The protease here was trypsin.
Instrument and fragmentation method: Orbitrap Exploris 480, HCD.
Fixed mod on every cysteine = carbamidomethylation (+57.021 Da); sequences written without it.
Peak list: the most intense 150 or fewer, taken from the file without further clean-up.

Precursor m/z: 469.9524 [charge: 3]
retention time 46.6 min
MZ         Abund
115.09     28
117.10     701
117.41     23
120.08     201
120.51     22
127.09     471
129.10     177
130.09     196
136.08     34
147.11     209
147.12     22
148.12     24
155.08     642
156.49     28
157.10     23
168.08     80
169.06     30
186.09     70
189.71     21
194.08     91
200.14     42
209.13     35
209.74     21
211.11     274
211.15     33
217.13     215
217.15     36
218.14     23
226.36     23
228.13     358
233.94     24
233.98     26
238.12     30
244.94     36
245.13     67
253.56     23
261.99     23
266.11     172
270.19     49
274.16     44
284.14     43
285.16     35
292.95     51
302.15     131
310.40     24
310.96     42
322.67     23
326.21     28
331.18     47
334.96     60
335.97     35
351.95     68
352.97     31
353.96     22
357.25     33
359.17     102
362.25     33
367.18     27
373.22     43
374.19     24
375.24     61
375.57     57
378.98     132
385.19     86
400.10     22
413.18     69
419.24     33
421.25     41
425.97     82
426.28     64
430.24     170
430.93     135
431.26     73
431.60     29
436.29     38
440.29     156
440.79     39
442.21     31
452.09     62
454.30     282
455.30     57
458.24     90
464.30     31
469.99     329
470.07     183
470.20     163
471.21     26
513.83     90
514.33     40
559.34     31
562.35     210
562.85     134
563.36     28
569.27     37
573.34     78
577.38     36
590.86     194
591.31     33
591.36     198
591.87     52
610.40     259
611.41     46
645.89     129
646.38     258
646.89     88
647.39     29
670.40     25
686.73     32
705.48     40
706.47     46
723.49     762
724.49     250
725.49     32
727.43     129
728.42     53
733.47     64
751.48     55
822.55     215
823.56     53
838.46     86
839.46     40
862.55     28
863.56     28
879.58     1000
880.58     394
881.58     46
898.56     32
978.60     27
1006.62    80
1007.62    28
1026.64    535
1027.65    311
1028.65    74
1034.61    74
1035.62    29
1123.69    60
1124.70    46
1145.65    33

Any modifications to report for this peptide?
No, none to report.

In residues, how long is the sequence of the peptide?
Residues: 13.

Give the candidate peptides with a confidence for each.
VQGPFGVIRPPLK (99%)

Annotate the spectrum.
m/z 147.11: y1
m/z 357.25: y3
m/z 454.30: y4
m/z 610.40: y5
m/z 723.49: y6
m/z 362.25: y6^2
m/z 822.55: y7
m/z 879.58: y8
m/z 440.29: y8^2
m/z 1026.64: y9
m/z 513.83: y9^2
m/z 1123.69: y10
m/z 562.35: y10^2
m/z 375.24: y10^3
m/z 590.86: y11^2
m/z 228.13: b2
m/z 285.16: b3
m/z 129.10: y1-18
m/z 130.09: y1-17
m/z 436.29: y4-18
m/z 862.55: y8-17
m/z 646.38: y12-17^2
m/z 211.11: b2-17
m/z 569.27: b6-17
m/z 200.14: a2
m/z 127.09: int. GP-28
m/z 155.08: int. GP
m/z 157.10: int. GV
m/z 186.09: int. QG
m/z 211.15: int. PL
m/z 217.13: int. PF-28
m/z 245.13: int. PF
m/z 270.19: int. IR
m/z 302.15: int. GPF
m/z 359.17: int. GPFG
m/z 426.28: int. GVIR
m/z 464.30: int. IRPP
m/z 670.40: int. PFGVIR
m/z 120.08: F immonium
m/z 148.12: y1 M+1
m/z 218.14: int. PF-28 M+1
m/z 375.57: y10^3 M+1
m/z 440.79: y8^2 M+1
m/z 455.30: y4 M+1
m/z 514.33: y9^2 M+1
m/z 562.85: y10^2 M+1
m/z 563.36: y10^2 M+2
m/z 591.36: y11^2 M+1
m/z 591.87: y11^2 M+2
m/z 611.41: y5 M+1
m/z 646.89: y12-17^2 M+1
m/z 647.39: y12-17^2 M+2
m/z 724.49: y6 M+1
m/z 725.49: y6 M+2
m/z 823.56: y7 M+1
m/z 863.56: y8-17 M+1
m/z 880.58: y8 M+1
m/z 881.58: y8 M+2
m/z 1027.65: y9 M+1
m/z 1028.65: y9 M+2
m/z 1124.70: y10 M+1